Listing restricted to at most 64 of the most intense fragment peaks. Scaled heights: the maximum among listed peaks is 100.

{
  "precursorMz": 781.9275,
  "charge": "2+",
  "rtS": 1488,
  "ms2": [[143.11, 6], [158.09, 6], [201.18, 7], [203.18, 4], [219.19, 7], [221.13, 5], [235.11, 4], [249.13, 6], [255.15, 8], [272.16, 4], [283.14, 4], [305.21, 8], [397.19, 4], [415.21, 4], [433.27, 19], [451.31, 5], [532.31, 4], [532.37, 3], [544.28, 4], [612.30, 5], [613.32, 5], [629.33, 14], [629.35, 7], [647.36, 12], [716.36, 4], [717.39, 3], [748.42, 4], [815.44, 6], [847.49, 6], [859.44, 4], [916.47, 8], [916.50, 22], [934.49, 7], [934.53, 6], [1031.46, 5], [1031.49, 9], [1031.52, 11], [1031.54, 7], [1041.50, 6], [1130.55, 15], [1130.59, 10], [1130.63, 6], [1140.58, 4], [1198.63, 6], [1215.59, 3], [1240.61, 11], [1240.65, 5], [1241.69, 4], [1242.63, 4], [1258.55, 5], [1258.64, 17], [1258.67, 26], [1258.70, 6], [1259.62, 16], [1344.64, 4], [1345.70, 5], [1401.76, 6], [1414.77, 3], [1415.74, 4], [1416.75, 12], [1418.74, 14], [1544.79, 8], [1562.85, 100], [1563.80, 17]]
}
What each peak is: [(629.33, "y5"), (716.36, "y6"), (815.44, "y7"), (916.50, "y8"), (1031.52, "y9"), (1130.59, "y10"), (433.27, "b1"), (647.36, "b3"), (748.42, "b4"), (847.49, "b5"), (934.53, "b6"), (255.15, "y2-NH3"), (629.35, "b3-H2O"), (1562.85, "p"), (305.21, "tag ion")]
Shortlist: {"[iTRAQ8plex]-QVDTVSPPYPR": "99%"}
PTMs: an iTRAQ 8-plex tag on the N-terminus
Calculated mass: 1561.8407 Da
Mass error: -0.2 ppm
Bonds covered: 6 of 10
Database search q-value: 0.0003
Protein: SMB domain-containing protein (VTN, A0ABI8A335)
Taxon: Felis catus
Neutral mass: 1561.840 Da
Residues the ladder does not order: P7-R11

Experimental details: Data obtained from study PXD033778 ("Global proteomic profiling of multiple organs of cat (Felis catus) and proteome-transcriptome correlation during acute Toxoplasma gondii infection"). The sample material stems from Felis catus. Sample conditions: time: 7 days post-infection. The protease here was trypsin. Spectrometer: TripleTOF 5600.